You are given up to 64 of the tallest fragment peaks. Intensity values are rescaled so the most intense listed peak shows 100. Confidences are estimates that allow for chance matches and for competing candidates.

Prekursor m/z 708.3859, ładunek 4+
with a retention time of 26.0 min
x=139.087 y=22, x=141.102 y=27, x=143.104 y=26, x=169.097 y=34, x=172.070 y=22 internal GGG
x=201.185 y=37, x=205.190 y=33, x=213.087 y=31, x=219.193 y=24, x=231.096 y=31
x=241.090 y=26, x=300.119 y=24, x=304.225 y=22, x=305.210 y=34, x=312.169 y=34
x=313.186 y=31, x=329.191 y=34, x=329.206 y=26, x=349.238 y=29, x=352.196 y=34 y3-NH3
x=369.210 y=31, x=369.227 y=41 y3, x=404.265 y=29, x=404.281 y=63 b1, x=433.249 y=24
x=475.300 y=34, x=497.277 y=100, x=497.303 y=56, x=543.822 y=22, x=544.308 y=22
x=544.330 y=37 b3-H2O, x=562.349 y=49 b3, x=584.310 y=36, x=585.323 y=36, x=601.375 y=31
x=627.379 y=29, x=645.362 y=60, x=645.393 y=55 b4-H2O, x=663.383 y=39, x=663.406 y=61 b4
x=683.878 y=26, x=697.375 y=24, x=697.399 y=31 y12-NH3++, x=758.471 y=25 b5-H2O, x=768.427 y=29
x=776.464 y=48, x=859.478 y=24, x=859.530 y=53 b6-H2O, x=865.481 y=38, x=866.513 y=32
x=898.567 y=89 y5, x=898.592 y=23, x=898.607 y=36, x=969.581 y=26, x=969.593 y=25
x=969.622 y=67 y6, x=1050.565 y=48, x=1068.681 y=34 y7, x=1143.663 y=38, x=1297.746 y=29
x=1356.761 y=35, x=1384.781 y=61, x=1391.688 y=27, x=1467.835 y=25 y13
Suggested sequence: [iTRAQ8plex]-VASTLTEEGGGGGGGGGNVAPK[iTRAQ8plex]PPR [probable, 90%]
PTMs: an iTRAQ 8-plex tag on the N-terminus and an iTRAQ 8-plex tag on K22
Calculated monoisotopic mass: 2829.5194 Da
Precursor mass error: -1.7 ppm
Intensity explained: 29%
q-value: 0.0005
Species: Felis catus
Measured neutral mass: 2829.514 Da
Stretches of unproven order: A2-S3, L5-G12, G13-N18, P21-K22, P23-R25

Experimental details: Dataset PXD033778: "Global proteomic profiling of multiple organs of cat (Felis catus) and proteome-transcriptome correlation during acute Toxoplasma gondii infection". This sample is of Felis catus origin. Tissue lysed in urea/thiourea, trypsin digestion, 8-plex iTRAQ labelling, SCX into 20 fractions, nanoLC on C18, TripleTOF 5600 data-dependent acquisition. Recorded for this sample: time: 7 days post-infection. Enzyme used for proteolysis: trypsin. Which instrument? TripleTOF 5600.